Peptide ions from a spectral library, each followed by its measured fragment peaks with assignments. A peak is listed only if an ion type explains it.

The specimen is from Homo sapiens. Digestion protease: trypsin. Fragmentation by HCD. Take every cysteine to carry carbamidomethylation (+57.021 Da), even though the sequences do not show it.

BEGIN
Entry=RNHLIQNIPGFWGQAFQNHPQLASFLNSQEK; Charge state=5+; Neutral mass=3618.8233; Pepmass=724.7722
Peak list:
1361.705, 0.19 <y12>
1290.700, 0.06 <b11>
1165.569, 0.06 <y20^2>
1072.530, 0.40 <y19^2>
1064.016, 0.17 <y19-NH3^2>
1044.009, 0.11 <y18^2>
1035.512, 0.12 <y18-NH3^2>
1023.509, 0.10 <y9>
989.565, 0.53 <b8>
980.490, 0.63 <y17^2 iso1>
979.991, 0.45 <y17^2>
961.566, 0.07 <a8>
952.468, 0.20 <y8>
944.470, 0.50 <y16^2>
877.762, 0.13 <y23^3>
876.485, 0.12 <b7>
870.925, 0.11 <y15^2>
865.440, 0.12 <y7>
831.431, 0.13 <b14^2>
806.906, 0.06 <y14^2>
777.382, 0.06 <y20^3>
767.406, 0.20 <b13^2>
762.433, 0.06 <b6>
738.895, 0.15 <b12^2>
718.373, 0.18 <y6>
681.352, 0.09 <y12^2>
645.858, 0.51 <b11^2>
634.379, 0.14 <b5>
605.285, 0.22 <y5>
572.323, 0.35 <b10^2>
568.808, 0.09 <y10^2>
521.295, 0.09 <b4>
495.286, 0.78 <b8^2>
491.245, 0.09 <y4>
488.230, 0.07 <int. PGFW>
438.744, 0.58 <b7^2>
408.210, 0.06 <b3>
381.721, 0.12 <b6^2>
372.166, 0.07 <int. WGQ>
302.150, 0.18 <int. PGF>
276.157, 0.03 <y2>
186.087, 0.14 <int. GQ>
159.092, 1.00 <immonium W>
155.082, 0.16 <int. PG>
129.103, 0.06 <y1-H2O>
120.081, 0.58 <immonium F>
101.072, 0.17 <immonium Q>
END
How sure: almost certain